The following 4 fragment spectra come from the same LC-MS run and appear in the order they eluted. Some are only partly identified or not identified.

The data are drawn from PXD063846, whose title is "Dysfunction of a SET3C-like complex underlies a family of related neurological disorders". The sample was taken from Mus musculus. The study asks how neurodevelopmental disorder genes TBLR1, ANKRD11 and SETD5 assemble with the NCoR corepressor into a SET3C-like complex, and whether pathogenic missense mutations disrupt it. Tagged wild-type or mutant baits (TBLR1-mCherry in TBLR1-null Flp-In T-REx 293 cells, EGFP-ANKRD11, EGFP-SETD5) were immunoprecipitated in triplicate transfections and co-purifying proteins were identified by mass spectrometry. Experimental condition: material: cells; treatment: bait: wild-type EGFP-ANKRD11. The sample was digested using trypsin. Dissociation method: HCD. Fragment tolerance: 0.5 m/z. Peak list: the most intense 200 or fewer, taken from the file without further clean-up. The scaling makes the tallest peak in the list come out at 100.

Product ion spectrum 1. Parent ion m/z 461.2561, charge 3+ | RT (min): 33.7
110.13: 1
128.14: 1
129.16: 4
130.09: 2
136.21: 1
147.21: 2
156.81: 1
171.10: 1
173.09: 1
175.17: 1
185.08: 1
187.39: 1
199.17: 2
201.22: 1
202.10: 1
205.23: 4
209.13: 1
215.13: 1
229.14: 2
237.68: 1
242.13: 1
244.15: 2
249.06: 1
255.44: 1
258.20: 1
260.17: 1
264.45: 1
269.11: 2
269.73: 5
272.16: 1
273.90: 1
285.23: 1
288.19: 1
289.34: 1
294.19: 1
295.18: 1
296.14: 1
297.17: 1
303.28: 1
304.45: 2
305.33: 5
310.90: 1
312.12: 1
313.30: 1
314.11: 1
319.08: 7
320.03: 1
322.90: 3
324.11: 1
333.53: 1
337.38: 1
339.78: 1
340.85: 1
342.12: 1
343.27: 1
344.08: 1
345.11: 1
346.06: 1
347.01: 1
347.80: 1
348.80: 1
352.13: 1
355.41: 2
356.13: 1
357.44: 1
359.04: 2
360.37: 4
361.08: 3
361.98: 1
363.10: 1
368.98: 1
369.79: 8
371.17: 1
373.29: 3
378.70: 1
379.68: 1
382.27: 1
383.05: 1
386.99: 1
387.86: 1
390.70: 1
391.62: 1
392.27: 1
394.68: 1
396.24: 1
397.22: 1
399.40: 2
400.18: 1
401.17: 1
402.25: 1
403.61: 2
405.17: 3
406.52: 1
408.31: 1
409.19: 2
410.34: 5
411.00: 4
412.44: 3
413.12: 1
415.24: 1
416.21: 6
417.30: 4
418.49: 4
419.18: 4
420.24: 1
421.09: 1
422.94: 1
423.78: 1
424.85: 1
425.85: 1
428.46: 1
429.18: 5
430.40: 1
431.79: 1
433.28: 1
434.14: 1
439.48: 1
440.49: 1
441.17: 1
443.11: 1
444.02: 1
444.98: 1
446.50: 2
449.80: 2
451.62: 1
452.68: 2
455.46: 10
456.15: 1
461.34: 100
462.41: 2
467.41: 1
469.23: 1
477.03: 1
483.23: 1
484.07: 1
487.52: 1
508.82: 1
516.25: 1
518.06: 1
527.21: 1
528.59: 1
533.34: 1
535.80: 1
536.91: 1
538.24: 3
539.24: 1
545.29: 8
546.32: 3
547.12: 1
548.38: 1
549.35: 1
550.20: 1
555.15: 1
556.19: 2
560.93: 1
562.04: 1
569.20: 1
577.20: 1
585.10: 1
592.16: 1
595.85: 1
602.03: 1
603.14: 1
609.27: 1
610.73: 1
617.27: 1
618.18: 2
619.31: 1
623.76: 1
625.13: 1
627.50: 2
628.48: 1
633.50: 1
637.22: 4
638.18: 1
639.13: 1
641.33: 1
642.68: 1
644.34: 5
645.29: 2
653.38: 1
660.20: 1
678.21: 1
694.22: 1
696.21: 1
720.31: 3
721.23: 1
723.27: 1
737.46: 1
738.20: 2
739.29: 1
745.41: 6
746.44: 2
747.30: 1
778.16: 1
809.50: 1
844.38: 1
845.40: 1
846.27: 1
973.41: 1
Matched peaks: b3^2 at 205.23, b4^2 at 269.73, b2 at 294.19, y2 at 303.28, b5^2 at 319.08, b6^2 at 369.79, y6^2 at 373.29, b3 at 409.19, b7-18^2 at 410.34, y3 at 416.21, b7^2 at 419.18, y7^2 at 422.94, p-18^3 at 455.46, y8^2 at 487.52, b4 at 538.24, b4 isotope at 539.24, y4 at 545.29, y4 isotope at 546.32, b5 at 637.22, b5 isotope at 638.18, y5 at 644.34, y5 isotope at 645.29, b6 at 738.20, b6 isotope at 739.29, y6 at 745.41, y6 isotope at 746.44, y7 at 844.38, y8 at 973.41
Proposed peptide: HRN(+0.98)EVTVELRK - confident
Modifications: deamidation on N3; Theoretical neutral mass: 1380.7474 Da; Matched intensity: 25%; Organism: Mus musculus; Order not fixed by the main ion series: H1-R2, R10-K11

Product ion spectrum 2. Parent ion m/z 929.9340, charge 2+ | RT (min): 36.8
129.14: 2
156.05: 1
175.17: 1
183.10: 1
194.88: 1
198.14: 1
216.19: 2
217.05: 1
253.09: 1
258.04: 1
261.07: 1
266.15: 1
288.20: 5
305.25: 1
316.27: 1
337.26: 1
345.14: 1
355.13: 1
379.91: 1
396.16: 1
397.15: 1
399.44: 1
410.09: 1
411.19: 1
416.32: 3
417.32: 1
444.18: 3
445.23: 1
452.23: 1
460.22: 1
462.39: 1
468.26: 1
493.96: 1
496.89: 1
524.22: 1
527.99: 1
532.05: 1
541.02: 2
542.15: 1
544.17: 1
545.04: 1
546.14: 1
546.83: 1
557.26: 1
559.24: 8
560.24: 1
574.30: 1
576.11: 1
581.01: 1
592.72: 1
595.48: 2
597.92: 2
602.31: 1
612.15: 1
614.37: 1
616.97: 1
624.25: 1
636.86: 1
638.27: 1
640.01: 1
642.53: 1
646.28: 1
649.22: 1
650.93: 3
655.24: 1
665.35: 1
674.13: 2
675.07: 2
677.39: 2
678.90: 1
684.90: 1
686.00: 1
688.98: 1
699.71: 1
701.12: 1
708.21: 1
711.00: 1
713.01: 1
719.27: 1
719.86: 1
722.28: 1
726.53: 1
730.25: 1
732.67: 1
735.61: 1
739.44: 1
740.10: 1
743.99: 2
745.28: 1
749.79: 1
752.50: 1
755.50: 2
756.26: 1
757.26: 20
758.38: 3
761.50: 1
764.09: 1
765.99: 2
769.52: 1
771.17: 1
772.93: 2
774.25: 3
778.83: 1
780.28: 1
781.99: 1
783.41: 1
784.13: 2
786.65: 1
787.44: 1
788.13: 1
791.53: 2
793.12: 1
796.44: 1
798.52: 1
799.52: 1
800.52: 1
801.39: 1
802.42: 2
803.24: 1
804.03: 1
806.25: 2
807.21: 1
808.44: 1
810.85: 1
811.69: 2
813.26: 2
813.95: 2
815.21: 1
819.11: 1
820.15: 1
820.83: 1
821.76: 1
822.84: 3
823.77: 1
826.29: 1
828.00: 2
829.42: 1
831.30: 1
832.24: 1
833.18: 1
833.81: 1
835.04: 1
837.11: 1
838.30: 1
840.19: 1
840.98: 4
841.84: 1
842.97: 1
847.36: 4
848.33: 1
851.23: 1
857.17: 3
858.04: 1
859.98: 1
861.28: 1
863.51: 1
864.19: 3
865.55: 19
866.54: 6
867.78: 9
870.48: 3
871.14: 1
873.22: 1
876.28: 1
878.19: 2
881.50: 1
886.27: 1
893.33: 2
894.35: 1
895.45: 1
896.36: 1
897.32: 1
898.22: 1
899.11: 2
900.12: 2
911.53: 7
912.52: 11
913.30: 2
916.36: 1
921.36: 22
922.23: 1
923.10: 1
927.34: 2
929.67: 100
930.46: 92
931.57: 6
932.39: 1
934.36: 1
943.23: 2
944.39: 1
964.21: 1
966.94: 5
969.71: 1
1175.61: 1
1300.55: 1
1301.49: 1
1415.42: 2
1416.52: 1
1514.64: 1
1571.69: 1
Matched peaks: y1 at 175.17, b2-18 at 198.14, b2 at 216.19, y2 at 288.20, b3 at 345.14, a4 at 416.32, b4 at 444.18, b4 isotope at 445.23, b5 at 559.24, b5 isotope at 560.24, a6 at 646.28, y10^2 at 650.93, b6 at 674.13, y5 at 677.39, b7 at 802.42, y6 at 806.25, y6 isotope at 807.21, y13^2 at 822.84, b8 at 916.36, p-18^2 at 921.36, y7 at 943.23, y7 isotope at 944.39, y10 at 1300.55, y10 isotope at 1301.49, y11 at 1415.42, y11 isotope at 1416.52, y12 at 1514.64, b13 at 1571.69
Proposed peptide: KSEVN(+0.98)DKNHEMEEIR - confident
Modifications: deamidation on N5; Theoretical neutral mass: 1857.8527 Da; Matched intensity: 14%; Organism: Mus musculus; Order not fixed by the main ion series: K1-S2, M11-E13

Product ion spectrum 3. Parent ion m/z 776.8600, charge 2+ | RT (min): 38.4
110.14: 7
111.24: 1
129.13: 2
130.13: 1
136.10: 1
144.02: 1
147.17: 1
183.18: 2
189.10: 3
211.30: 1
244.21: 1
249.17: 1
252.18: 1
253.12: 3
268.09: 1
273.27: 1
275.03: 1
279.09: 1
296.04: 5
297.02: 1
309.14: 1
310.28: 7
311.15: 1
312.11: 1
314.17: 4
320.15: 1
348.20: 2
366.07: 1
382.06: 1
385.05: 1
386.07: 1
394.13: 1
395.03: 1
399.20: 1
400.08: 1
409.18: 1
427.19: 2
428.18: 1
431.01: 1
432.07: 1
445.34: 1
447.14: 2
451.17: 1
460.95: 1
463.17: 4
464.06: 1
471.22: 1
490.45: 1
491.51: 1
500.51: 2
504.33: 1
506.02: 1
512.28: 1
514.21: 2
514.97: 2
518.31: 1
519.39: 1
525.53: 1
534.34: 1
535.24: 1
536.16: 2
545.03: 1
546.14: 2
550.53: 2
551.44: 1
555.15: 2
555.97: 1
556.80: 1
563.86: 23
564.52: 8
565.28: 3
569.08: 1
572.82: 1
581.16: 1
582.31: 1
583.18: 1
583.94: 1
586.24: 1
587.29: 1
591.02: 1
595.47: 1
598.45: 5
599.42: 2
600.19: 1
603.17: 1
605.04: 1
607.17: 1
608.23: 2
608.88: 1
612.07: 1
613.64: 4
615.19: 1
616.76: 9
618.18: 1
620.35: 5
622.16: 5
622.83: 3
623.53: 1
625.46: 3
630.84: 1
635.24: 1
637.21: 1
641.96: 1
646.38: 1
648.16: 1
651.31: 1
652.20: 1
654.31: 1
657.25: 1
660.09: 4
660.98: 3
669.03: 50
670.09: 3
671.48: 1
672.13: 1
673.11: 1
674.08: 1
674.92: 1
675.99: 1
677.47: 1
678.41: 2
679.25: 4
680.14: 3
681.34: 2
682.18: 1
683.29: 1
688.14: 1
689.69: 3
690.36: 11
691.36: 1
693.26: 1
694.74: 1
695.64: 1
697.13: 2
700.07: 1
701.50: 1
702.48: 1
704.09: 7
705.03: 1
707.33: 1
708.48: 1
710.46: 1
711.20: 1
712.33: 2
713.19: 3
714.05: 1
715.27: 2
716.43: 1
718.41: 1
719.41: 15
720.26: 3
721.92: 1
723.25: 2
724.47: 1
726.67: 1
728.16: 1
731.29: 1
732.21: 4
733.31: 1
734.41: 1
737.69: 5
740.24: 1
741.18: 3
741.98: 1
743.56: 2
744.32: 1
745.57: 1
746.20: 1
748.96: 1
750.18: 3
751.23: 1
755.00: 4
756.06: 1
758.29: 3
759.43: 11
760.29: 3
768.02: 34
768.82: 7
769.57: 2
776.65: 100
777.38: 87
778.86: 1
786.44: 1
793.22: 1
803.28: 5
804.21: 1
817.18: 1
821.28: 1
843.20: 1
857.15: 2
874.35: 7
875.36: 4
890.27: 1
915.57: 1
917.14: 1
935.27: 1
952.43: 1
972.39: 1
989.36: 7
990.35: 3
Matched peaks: immonium H at 110.14, a2 at 189.10, b3-18 at 296.04, y2 at 310.28, b3 at 314.17, a4 at 399.20, b4 at 427.19, y3 at 447.14, y4 at 504.33, b5-18 at 546.14, y10^2 at 563.86, y11^2 at 620.35, b12^2 at 622.16, a6 at 651.31, y12^2 at 669.03, b6 at 679.25, b13^2 at 704.09, y13^2 at 719.41, y6 at 732.21, y6 isotope at 733.31, b7 at 750.18, b7 isotope at 751.23, p-18^2 at 768.02, y7 at 803.28, y7 isotope at 804.21, b8 at 821.28, y8 at 874.35, y8 isotope at 875.36, y9 at 989.36, y9 isotope at 990.35
Proposed peptide: DTPLHDAANNGHYK - confident
Modifications: none; Theoretical neutral mass: 1551.7066 Da; Matched intensity: 33%; Organism: Mus musculus; Order not fixed by the main ion series: none

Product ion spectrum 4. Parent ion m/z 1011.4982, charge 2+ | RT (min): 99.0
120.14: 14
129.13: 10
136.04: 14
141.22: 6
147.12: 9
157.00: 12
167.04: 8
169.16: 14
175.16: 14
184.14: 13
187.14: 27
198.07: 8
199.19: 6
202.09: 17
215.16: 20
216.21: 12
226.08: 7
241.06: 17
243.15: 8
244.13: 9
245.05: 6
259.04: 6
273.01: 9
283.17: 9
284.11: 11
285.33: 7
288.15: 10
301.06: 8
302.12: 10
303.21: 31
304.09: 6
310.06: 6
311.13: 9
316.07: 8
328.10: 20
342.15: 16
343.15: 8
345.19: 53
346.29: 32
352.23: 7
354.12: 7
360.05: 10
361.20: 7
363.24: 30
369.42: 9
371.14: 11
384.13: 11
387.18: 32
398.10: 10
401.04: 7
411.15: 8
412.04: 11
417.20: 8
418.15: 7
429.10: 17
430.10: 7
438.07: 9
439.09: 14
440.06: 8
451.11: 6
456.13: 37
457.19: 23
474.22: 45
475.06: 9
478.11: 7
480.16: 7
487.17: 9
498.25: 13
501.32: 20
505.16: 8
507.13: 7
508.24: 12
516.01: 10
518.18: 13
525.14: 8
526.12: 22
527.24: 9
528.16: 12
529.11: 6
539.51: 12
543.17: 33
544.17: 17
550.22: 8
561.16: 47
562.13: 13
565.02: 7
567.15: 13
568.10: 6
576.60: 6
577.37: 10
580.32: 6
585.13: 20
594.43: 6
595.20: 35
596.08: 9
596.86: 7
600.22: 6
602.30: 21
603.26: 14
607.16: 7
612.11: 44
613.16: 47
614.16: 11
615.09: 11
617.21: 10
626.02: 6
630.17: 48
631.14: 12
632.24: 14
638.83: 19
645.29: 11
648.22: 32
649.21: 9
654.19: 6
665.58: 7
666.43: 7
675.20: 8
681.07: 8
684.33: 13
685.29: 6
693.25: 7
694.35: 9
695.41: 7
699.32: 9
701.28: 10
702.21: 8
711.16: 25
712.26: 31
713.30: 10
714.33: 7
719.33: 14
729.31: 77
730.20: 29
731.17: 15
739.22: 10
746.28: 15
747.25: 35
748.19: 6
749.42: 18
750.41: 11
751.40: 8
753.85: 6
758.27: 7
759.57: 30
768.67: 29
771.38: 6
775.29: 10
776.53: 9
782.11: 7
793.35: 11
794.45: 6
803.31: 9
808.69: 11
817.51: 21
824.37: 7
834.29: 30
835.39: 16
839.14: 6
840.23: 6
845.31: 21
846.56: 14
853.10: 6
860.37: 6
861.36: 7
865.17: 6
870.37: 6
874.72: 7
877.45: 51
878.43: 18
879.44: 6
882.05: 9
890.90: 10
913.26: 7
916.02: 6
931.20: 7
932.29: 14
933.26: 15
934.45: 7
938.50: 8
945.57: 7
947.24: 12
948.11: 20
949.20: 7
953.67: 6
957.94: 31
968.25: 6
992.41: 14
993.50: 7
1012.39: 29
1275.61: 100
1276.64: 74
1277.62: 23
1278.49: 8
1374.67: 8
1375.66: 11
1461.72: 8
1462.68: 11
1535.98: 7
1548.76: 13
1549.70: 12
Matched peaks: immonium F at 120.14, y1 at 175.16, b2 at 202.09, b3-18 at 241.06, b3 at 259.04, y2 at 288.15, b4-18 at 328.10, y3 at 345.19, b5-18 at 456.13, b5 at 474.22, b5 isotope at 475.06, y5 at 501.32, b6-18 at 543.17, b6 at 561.16, b6 isotope at 562.13, y6 at 602.30, b7-18 at 630.17, b7 at 648.22, b7 isotope at 649.21, a8 at 719.33, b8-18 at 729.31, b8 at 747.25, b8 isotope at 748.19, y7 at 749.42, y7 isotope at 750.41, y8-17 at 860.37, y8 at 877.45, y8 isotope at 878.43, y9 at 992.41, y9 isotope at 993.50, y12 at 1275.61, y12 isotope at 1276.64, y13 at 1374.67, y14 at 1461.72, y15 at 1548.76, y15 isotope at 1549.70
Proposed peptide: (+57.02)-GSGSQSSVPSVDQFTGVGIR - likely